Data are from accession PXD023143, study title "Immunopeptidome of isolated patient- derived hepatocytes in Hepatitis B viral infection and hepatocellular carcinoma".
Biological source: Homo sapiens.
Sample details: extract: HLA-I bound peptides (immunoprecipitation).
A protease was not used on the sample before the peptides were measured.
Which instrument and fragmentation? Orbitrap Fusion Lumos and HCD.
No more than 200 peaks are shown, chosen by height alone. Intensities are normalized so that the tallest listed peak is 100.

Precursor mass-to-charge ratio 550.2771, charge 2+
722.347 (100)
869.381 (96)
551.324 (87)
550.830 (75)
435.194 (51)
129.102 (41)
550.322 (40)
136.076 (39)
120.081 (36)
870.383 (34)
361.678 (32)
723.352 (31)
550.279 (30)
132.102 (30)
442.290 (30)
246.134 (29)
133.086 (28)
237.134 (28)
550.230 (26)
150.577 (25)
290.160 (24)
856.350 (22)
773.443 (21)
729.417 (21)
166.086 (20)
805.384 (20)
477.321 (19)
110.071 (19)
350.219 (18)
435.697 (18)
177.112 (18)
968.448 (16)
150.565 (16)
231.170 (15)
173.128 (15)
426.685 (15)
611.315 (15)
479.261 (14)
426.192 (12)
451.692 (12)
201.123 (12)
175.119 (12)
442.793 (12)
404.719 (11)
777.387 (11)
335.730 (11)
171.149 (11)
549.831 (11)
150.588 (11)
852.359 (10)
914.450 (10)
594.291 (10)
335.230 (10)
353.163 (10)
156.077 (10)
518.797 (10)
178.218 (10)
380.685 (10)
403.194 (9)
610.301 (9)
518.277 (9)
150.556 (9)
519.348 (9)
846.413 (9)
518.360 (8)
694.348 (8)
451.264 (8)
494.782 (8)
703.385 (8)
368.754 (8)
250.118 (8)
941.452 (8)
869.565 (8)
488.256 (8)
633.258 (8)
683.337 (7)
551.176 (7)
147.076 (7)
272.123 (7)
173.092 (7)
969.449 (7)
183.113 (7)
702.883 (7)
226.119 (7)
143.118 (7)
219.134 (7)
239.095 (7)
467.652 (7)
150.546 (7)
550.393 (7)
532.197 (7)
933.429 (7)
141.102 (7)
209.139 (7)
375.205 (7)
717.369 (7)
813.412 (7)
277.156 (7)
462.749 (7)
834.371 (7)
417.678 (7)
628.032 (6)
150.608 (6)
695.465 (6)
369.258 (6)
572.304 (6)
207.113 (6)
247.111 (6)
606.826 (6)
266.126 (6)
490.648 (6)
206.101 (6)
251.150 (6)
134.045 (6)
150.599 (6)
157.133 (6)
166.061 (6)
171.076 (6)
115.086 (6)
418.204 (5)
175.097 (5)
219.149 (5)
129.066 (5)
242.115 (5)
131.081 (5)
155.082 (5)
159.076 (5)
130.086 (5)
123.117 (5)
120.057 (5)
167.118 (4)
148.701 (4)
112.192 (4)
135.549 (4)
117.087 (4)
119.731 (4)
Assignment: VHLEDQM[Oxidation]VL - confident
PTMs: oxidation on M7
Formula: C47H78N12O16S
Bonds covered: 7 of 8
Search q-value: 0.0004
Taxon: Homo sapiens
Order not shown by the fragments: V1-H2
Assignments: {"110.071": "H immonium", "132.102": "y1", "209.139": "a2", "231.170": "y2", "237.134": "b2", "350.219": "b3", "353.163": "b6-NH3^2", "361.678": "b6^2", "426.192": "b7-H2O^2", "426.685": "b7-NH3^2", "435.194": "b7^2", "435.697": "b7^2+i", "451.264": "a4", "479.261": "b4", "488.256": "y4-H2O", "518.277": "prec-CH4SO^2", "550.279": "prec^2", "594.291": "b5", "694.348": "a6", "722.347": "b6", "723.352": "b6+i", "805.384": "b7-CH4SO", "852.359": "b7-NH3", "869.381": "b7", "870.383": "b7+i", "968.448": "b8", "969.449": "b8+i"}